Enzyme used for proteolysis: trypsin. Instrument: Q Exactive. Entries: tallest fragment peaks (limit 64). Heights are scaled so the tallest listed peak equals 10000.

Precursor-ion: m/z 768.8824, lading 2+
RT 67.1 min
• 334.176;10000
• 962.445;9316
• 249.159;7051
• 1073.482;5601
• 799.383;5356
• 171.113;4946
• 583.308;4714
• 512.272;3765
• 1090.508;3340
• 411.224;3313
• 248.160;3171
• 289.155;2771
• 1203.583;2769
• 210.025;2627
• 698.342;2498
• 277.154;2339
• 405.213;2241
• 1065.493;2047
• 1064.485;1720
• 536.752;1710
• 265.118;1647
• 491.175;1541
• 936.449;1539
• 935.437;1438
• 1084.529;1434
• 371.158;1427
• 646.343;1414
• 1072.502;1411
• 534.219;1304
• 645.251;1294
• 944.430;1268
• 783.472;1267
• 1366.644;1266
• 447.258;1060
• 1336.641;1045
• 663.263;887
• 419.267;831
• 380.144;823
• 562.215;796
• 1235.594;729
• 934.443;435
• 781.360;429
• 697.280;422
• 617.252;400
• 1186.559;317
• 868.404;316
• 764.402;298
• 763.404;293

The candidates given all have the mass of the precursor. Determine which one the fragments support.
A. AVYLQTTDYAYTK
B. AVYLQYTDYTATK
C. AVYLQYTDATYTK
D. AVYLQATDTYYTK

Best fit: C
b and y ions matched in the spectrum: 9 for A, 11 for B, 13 for C and 10 for D.

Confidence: confident
What each peak is:
334.18 b3
962.45 y8
249.16 internal YL-28
1073.48 y9-17
799.38 y7
171.11 b2
583.31 y5
512.27 y4
1090.51 y9
411.22 y3
248.16 y2
1203.58 y10
698.34 y6
277.15 internal YL
405.21 internal YLQ
536.75 y9-18^2
265.12 internal YT
936.45 b8-18
1072.50 y9-18
944.43 y8-18
1366.64 y11
447.26 b4
419.27 a4
380.14 internal YTD
1186.56 y10-17